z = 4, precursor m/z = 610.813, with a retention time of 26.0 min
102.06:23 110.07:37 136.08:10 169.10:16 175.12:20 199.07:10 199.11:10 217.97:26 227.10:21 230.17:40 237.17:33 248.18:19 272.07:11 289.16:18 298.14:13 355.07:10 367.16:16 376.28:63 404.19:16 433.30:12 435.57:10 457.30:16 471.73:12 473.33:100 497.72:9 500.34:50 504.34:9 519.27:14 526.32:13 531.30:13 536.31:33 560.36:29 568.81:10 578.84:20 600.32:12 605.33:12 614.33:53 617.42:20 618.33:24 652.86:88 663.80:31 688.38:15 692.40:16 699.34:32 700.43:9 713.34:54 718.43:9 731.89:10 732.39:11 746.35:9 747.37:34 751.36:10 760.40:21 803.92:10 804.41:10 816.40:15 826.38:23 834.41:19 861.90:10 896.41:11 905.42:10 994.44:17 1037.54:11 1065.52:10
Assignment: [TMT6plex]-AETSESSGSAPAVPEASASPK[TMT6plex] with a sodium ion in place of a proton (+21.982 Da) (unlocalised)
Reliability: 0.90
From protein: Methyl-CpG-binding protein 2 (Mecp2, Q00566)
Protein's organism: Rattus norvegicus
Ions assigned:
473.33,y2
652.86,y11^2+
376.28,y1
230.17,whole tag
747.37,b5
237.17,y2^2+
560.36,y3
618.33,b4
102.06,E immonium
760.40,y14^2+
834.41,b6
688.38,y12^2+
816.40,b6-H2O
519.27,y8^2+
531.30,b3
600.32,b4-H2O
732.39,y13^2+ isotope
1037.54,y8
568.81,y9^2+
731.89,y13^2+
803.92,y15^2+
700.43,y5-H2O
718.43,y5

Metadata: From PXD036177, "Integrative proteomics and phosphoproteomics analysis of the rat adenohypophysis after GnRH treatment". Organism: Rattus norvegicus. Experimental condition: material: adenohypophysis; multiplexed conditions: negative control and GnRH (gonadorelin) treated. The peptides come from proteins digested with trypsin. Instrument = Q Exactive HF; fragmentation = HCD.